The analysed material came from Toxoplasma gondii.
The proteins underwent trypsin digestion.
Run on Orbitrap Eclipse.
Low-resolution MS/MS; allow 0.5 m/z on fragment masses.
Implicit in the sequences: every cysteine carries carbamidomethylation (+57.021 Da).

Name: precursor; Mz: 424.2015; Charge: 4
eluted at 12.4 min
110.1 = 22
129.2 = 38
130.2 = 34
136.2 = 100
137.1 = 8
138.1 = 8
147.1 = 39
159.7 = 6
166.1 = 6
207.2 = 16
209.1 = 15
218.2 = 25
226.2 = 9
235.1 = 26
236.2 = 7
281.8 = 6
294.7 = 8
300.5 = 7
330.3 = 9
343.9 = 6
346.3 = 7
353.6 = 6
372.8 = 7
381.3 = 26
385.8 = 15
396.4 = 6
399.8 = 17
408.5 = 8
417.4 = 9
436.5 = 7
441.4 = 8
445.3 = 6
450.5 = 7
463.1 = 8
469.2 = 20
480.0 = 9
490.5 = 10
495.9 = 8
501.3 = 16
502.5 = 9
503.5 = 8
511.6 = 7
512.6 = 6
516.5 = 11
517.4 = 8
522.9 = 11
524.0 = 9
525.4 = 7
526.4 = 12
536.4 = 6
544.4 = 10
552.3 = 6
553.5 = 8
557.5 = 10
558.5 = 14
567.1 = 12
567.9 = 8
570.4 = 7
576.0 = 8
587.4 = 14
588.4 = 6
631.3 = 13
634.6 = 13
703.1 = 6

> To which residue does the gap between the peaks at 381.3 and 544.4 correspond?
Taking the difference yields 163.1, in agreement with tyrosine (Y), residue mass 163.1.

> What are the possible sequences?
KPHAM[+15.9949]PHTM[+15.9949]SYYAK
How sure: 99%

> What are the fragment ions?
Y immonium 136.2, y1 147.1, y1-H2O 129.2, y3 381.3, y2 218.2, H immonium 110.1, b2-NH3 209.1, y5 631.3, y4 544.4, y9²⁺ 557.5, b2 226.2, b10²⁺ 576.0, b7²⁺ 408.5

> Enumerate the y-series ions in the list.
y1, y2, y3, y4, y5 and y9.

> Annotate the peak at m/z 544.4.
For m/z 544.4, the assignment is y4: the last 4 residues (YYAK), charge 1+.

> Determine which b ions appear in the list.
b2, b7 and b10.

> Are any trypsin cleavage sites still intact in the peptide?
Missed sites: 0.